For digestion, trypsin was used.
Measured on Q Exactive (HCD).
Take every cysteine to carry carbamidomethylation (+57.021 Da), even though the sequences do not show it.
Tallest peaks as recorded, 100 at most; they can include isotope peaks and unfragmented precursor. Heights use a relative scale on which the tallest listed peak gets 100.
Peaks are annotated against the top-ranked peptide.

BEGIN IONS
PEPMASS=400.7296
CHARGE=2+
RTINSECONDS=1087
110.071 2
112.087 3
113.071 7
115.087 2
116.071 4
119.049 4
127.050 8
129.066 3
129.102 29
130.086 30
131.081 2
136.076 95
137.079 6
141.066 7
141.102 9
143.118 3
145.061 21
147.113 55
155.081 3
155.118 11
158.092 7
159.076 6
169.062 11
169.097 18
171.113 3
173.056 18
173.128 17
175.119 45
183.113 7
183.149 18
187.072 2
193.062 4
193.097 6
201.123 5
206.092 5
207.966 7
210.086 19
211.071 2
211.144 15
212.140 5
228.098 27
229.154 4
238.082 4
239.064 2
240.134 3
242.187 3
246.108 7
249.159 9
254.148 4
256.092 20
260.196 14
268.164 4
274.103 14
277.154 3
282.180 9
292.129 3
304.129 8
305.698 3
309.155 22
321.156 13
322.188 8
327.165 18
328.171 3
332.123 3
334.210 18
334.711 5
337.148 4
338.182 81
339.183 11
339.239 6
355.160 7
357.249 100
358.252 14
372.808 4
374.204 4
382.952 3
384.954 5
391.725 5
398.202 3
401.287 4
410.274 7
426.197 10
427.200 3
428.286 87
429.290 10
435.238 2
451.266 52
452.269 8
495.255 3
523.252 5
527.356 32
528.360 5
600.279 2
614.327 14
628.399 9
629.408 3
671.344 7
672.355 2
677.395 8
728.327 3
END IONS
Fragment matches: 147.11 y1+ +K, 260.20 y2+ +L, 357.25 y3+ +P, 428.29 y4+ +A, 527.36 y5+ +V, 628.40 y6+ +T, 173.06 b2+ +DG, 274.10 b3+ +T, 129.10 y1-H2O+, 130.09 y1-NH3+, 242.19 y2-H2O+, 339.24 y3-H2O+, 410.27 y4-H2O+, 305.70 y6-H2O++, 334.21 y7-H2O++, 256.09 b3-H2O+, 355.16 b4-H2O+, 426.20 b5-H2O+, 523.25 b6-H2O+, 145.06 a2+, 246.11 a3+, 391.73 parent-H2O++, 268.16 int VAP, 282.18 int APL, 334.71 y7-H2O++ M+1, 358.25 y3+ M+1, 427.20 b5-H2O+ M+1, 429.29 y4+ M+1, 528.36 y5+ M+1, 629.41 y6+ M+1
Proposed peptides:
1. DGTVAPLK, 0.99
Monoisotopic mass: 799.4440 Da
Error: +0.8 ppm
Intensity explained: 43%
Bonds covered: 6 of 7
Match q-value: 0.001
Observed mass: 799.445 Da
Residues the ladder does not order: D1-G2